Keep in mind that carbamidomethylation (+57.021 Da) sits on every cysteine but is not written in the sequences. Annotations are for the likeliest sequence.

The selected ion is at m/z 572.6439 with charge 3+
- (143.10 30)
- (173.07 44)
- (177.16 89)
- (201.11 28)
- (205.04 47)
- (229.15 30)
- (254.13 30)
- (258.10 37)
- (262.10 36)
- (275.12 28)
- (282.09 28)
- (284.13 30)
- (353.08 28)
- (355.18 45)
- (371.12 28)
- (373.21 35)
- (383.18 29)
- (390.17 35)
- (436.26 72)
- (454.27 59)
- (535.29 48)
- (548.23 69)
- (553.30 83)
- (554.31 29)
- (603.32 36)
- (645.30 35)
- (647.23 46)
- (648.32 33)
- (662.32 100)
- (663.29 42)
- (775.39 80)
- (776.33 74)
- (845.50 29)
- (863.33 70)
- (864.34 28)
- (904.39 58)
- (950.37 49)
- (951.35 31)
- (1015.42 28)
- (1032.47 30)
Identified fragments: 390.17 = y3 +NEK, 548.23 = y5 +SA, 275.12 = y5^2, 662.32 = y6 +N, 775.39 = y7 +I, 904.39 = y8 +E, 1032.47 = y9 +Q, 371.12 = b4, 1015.42 = y9-17, 254.13 = b3-18, 454.27 = b5-18, 553.30 = b6-18, 143.10 = a2, 554.31 = b6-18 iso1, 663.29 = y6 iso1
Peptide call: VATVTVIQEINSANEK
Match probability: 90%
Lower-ranked matches: none in contention
Mods: none; Error: -0.2 ppm; Matched intensity: 41%; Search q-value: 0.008; From protein: SMP-30/Gluconolaconase/LRE-like region (Tery_1771, Q114P3); Protein positions: 4-19; Species: Trichodesmium erythraeum; Precursor neutral mass: 1714.910 Da; Residues whose order the peaks leave open: V1-V4, T5-I7, S12-A13, N14-K16

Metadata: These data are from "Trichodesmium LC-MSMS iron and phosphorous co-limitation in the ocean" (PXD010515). The sample was taken from Trichodesmium erythraeum IMS101. Experimental condition: strain: IMS101. The proteins underwent trypsin digestion. The measurements were made on Orbitrap Fusion. Fragment tolerance: 0.5 m/z.